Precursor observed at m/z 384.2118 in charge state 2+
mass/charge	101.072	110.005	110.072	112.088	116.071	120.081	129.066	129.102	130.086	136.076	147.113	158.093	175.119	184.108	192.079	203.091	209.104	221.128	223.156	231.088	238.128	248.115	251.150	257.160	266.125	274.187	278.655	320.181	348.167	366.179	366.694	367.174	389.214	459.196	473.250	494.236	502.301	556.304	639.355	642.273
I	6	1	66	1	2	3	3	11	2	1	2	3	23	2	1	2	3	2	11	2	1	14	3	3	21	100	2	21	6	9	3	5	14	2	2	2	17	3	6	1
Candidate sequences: {"GAHIDVR": "99%"}
Chemical formula: C32H54N12O10
Precursor neutral mass: 766.409 Da
Stretches of unproven order: G1-A2
Interpreted peaks:
101.072	a2+
110.072	immonium H
112.088	immonium R-NH3
129.066	b2+
158.093	y1-NH3+
175.119	y1+
209.104	AH internal
223.156	HI-CO internal
238.128	a3+
248.115	b3-H2O+
251.150	HI internal
257.160	y2-NH3+
266.125	b3+
274.187	y2+
320.181	y5++
366.179	HID internal
389.214	y3+
494.236	b5+
502.301	y4+
639.355	y5+

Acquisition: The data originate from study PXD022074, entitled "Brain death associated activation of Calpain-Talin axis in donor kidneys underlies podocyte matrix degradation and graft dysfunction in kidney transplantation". Species of origin: Homo sapiens. Experimental condition: run type: fraction series; material: kidney cortex biopsy, pooled; fraction: gel slice 04. Cleaved with trypsin. Instrument of acquisition: Q Exactive HF.